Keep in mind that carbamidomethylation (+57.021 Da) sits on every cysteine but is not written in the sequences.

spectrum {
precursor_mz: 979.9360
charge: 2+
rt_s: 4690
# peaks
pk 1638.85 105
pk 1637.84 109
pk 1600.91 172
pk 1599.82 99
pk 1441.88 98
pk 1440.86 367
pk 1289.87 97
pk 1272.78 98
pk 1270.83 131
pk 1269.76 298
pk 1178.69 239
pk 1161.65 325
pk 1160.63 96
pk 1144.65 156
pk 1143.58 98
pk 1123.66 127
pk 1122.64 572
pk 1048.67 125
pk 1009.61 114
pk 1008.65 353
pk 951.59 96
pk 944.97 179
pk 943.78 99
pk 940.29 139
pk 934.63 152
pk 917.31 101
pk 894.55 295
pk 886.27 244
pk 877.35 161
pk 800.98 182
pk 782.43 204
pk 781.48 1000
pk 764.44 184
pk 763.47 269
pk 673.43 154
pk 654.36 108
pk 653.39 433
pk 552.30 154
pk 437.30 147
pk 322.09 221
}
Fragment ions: 437.30 is y3 +DFR, 552.30 is y4 +D, 653.39 is y5 +T, 781.48 is y6 +Q, 894.55 is y7 +I, 1008.65 is y8 +N, 1122.64 is y9 +N, 1269.76 is y10 +F, 1440.86 is y12 +GN, 1600.91 is y13 +C, 800.98 is y13^2+, 886.27 is y15^2+ +GL, 951.59 is b9, 1178.69 is b11 +NI, 1637.84 is b15, 763.47 is y6-H2O, 673.43 is b7-NH3, 1160.63 is b11-H2O, 1161.65 is b11-NH3, 654.36 is y5 13C, 782.43 is y6 13C, 1009.61 is y8 13C, 1123.66 is y9 13C, 1270.83 is y10 13C, 1441.88 is y12 13C, 1638.85 is b15 13C
Candidate sequences: {"TSGLCGNFNNIQTDDFR": 0.99}
Modified residues: only the fixed ones
Mass error: -0.7 ppm
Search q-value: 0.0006
Neutral mass: 1957.857 Da
Stretches of unproven order: T1-S2, G3-L4, G6-N7, F16-R17

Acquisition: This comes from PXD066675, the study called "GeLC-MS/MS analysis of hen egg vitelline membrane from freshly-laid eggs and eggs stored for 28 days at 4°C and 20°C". Derived from Gallus gallus. Proteins were cut into peptides with trypsin. The experiment used LTQ Orbitrap Velos as its mass spectrometer. MS2 resolution: low (0.5 m/z tolerance).